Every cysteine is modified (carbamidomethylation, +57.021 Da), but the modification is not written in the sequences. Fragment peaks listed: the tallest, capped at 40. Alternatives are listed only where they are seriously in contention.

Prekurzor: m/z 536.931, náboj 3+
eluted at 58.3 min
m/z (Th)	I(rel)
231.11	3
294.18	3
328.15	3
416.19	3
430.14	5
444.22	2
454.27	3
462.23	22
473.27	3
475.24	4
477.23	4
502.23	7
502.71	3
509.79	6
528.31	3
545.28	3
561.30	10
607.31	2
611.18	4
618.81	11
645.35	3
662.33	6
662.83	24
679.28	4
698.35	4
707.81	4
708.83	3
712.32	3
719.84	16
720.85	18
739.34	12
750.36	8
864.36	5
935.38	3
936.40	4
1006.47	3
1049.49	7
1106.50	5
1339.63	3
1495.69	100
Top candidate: IGDSWRDFAVEASR
Certainty: 90%
Mods: none; Elemental formula: C70H105N21O23; Monoisotopic mass: 1607.7692 Da; Share of listed intensity explained: 52%; Precursor neutral mass: 1607.771 Da; Stretches of unproven order: D3-S4, W5-A9, E11-R14
Peak labels:
  1495.69 y13
  462.23 y4
  719.84 y12^2
  739.34 y13-18^2
  618.81 y10^2
  561.30 y5
  708.83 b13-18^2
  444.22 y4-18

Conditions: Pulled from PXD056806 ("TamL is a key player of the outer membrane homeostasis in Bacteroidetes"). Origin (species): Flavobacterium johnsoniae. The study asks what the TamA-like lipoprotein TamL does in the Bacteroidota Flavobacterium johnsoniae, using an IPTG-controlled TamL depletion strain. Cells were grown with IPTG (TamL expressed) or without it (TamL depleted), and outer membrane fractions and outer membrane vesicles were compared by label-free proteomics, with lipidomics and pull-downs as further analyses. Sample conditions: medium: CYE medium. The sample was digested using trypsin. Source instrument: timsTOF Pro.